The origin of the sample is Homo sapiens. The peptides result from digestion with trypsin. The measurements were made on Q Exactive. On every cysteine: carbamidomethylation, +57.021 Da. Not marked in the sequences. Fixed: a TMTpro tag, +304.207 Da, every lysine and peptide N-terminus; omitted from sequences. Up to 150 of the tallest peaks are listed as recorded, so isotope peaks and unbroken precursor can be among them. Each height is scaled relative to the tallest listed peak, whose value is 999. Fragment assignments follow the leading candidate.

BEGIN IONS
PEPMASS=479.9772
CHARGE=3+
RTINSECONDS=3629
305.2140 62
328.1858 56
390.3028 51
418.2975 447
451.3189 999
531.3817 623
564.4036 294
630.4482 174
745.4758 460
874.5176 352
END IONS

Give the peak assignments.
intact tag (305.2140), IVD internal (328.1858), a(1) (390.3028), b(1) (418.2975), y(1) (451.3189), b(2) (531.3817), y(2) (564.4036), b(3) (630.4482), b(4) (745.4758), b(5) (874.5176)

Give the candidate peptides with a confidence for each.
IIVDELK (very strong)